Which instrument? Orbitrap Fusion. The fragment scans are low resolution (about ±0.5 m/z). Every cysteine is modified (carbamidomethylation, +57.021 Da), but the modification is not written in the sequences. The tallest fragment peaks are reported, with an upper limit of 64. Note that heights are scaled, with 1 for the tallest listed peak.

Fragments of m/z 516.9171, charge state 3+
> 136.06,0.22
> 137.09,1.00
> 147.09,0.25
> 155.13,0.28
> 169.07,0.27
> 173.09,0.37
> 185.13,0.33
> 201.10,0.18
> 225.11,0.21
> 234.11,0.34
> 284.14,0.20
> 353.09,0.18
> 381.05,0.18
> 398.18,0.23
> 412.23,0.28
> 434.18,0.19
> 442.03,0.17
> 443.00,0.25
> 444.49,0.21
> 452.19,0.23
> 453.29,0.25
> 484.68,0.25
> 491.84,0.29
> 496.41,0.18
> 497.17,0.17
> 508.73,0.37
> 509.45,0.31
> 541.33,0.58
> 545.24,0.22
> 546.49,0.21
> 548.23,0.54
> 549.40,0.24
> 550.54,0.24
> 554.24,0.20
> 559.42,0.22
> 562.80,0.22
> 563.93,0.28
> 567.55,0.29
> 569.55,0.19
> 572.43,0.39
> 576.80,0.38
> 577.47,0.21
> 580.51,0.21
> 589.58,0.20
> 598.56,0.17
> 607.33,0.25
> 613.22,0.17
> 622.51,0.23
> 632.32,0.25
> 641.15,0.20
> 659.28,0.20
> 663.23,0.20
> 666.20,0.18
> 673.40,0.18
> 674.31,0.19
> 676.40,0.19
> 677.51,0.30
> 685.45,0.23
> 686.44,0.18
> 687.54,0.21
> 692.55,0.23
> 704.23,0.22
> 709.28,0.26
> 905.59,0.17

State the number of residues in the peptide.
A total of 13 residues.

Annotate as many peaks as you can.
  185.13 y1 +R[+10.0083]
  412.23 y3 +NL
  541.33 y4 +E
  677.51 y5 +K[+8.0142]
  905.59 y7 +NN
  453.29 y7++
  567.55 y9++ +VE
  569.55 b10++
  169.07 b2-H2O
  284.14 b3-H2O
  398.18 b4-H2O

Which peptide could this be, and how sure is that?
EGDNVENNK[+8.0142]ENLR[+10.0083]
Chance of being right: 99%

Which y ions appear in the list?
y1, y3, y4, y5, y7 and y9.

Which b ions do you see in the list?
b10.